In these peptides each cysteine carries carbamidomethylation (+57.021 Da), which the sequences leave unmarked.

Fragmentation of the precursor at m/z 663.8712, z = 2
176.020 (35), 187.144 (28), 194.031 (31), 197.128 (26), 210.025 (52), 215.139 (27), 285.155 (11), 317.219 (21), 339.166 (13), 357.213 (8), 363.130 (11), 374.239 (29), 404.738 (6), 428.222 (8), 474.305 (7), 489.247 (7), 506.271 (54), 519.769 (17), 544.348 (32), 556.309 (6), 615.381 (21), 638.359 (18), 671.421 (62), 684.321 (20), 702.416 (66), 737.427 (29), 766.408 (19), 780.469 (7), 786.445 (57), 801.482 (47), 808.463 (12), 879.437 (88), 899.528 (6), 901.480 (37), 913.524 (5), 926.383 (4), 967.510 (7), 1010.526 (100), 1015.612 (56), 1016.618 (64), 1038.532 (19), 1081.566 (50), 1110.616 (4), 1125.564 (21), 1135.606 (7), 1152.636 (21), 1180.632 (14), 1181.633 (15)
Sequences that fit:
* (carb)-LDRPIVASDAVK (confidence 0.35)
Precursor neutral mass: 1325.728 Da
Annotated peaks: y3 +AVK (317.22); y9 (899.53); b3 +(carb)-LDR (428.22); b5 +PI (638.36); b6 +V (737.43); b7 +A (808.46); b7 2+ (404.74); b9 +SD (1010.53); b10 +A (1081.57); b11 +V (1180.63); y11-H2O (1152.64); a7 (780.47); b11 13C (1181.63)

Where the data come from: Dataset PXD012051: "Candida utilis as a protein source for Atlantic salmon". The sample analysed here came from Salmo salar. The sample: material: blood plasma. Digested with trypsin. The instrument in this experiment was Q Exactive.